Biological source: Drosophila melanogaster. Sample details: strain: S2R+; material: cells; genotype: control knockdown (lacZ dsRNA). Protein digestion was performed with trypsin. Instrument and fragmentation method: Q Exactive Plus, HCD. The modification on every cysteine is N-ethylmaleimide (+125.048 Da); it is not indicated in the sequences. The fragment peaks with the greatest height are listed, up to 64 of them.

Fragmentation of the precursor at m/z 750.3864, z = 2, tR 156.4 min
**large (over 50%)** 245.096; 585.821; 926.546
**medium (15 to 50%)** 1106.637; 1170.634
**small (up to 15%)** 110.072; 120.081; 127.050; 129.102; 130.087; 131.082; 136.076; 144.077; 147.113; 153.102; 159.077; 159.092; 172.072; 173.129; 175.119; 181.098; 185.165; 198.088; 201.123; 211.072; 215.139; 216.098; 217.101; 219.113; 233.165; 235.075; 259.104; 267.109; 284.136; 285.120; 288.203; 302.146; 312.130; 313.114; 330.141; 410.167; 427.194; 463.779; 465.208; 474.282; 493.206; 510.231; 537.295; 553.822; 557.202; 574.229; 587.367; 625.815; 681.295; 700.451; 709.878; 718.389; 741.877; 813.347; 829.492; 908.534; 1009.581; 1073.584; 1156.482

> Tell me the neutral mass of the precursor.
1498.758 Da, the result of (m/z minus 1.00728) times 2.

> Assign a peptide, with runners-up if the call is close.
- ASGNPM(+15.99)PEIIWIR (99%)

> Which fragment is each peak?
131.08 is a2 | 144.08 is int GN-CO | 159.08 is b2 | 159.09 is imm. W | 172.07 is int GN | 175.12 is y1 | 198.09 is b3-H2O | 216.10 is b3 | 217.10 is int PM(+15.99)-CO | 245.10 is int PM(+15.99) | 259.10 is int SGN | 288.20 is y2 | 302.15 is a4 | 312.13 is b4-H2O | 313.11 is b4-NH3 | 330.14 is b4 | 410.17 is b5-NH3 | 427.19 is b5 | 463.78 is y7²⁺ | 474.28 is y3 | 510.23 is b6-CH4SO | 537.30 is y8²⁺ | 553.82 is y9-CH4SO²⁺ | 557.20 is b6-NH3 | 574.23 is b6 | 585.82 is y9²⁺ | 587.37 is y4 | 700.45 is y5 | 718.39 is prec-CH4SO²⁺ | 741.88 is prec-NH3²⁺ | 829.49 is y6 | 908.53 is y7-H2O | 926.55 is y7 | 1009.58 is y8-CH4SO | 1073.58 is y8 | 1106.64 is y9-CH4SO | 1170.63 is y9

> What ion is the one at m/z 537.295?
The signal at m/z 537.295 is annotated y8²⁺: the last 8 residues (MPEIIWIR), charge 2+.

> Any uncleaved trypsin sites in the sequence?
No.

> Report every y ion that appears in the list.
y1, y2, y3, y4, y5, y6, y7, y8 and y9.